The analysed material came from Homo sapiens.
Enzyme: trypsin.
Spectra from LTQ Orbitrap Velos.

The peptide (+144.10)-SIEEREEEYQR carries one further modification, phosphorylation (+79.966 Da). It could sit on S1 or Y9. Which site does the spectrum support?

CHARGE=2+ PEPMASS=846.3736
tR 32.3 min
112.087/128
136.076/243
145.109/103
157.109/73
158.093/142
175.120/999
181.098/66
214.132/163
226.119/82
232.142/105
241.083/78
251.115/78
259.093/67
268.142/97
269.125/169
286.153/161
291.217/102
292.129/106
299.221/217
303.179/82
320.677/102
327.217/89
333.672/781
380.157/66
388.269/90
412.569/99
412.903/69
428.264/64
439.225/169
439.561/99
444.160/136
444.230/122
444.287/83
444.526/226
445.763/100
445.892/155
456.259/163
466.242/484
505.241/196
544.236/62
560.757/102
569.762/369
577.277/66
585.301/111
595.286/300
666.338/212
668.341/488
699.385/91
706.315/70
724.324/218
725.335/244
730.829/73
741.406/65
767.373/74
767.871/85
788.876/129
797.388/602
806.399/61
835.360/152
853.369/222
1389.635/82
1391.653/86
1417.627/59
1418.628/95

The modification is located at S1, i.e. (+144.10)-S(+79.97)IEEREEEYQR. With the modification on S1 there is a fit to y3 at 466.242, y8(2+) at 569.762 and y4 at 595.286; with it on Y9 there is not.

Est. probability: 99%
Ion assignments:
| m/z | ion |
|---|---|
| 175.120 | y1 |
| 797.388 | prec-H3PO4(2+) |
| 466.242 | y3 |
| 569.762 | y8(2+) |
| 595.286 | y4 |
| 136.076 | Y immonium |
| 853.369 | y6 |
| 724.324 | y5 |
| 505.241 | y7(2+) |
| 456.259 | b3-H3PO4 |
| 286.153 | y2-NH3 |
| 835.360 | y6-H2O |
| 158.093 | y1-NH3 |
| 112.087 | R-NH3 immonium |
| 585.301 | b4-H3PO4 |
| 292.129 | int(YQ) |
| 145.109 | tag ion |
| 560.757 | y8-H2O(2+) |
| 327.217 | b2-H3PO4 |
| 303.179 | y2 |
| 241.083 | int(EE-H2O) |
| 157.109 | y1-H2O |
| 706.315 | y5-H2O |
| 259.093 | int(EE) |
| 577.277 | y4-H2O |
| 741.406 | b5-H3PO4 |
| 544.236 | int(EERE) |